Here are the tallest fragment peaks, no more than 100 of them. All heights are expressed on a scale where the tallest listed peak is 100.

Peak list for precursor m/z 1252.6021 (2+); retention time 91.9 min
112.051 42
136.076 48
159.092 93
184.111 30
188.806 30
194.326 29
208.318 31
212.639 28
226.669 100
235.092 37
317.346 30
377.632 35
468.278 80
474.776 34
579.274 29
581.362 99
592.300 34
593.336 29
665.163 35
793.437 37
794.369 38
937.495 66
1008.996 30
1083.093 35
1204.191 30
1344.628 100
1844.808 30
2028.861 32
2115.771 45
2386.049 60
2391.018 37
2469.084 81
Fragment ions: 136.08 Y immonium; 159.09 W immonium; 235.09 y(2); 468.28 b(1); 581.36 b(2); 793.44 b(4); 937.50 b(6); 1344.63 b(9)
Ranking:
- [TMTpro]-YLPDGSYEDWGVDELIITD, 90%
Elemental formula: C108[13C]7H167N21[15N]2O39
Calculated monoisotopic mass: 2503.1967 Da
Precursor mass error: -2.8 ppm
Bond coverage: 6 of 18
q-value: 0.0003
Residues the ladder does not order: P3-D4, G5-S6, Y7-D9, W10-I17, T18-D19

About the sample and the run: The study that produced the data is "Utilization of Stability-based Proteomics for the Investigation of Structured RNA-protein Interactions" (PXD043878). The sample was obtained from Homo sapiens. Conditions of this sample: strain: LNCaP; material: nuclear lysate. The protein sample was treated with trypsin for digestion. For these measurements the instrument was Orbitrap Exploris 480 and fragmentation was done by HCD.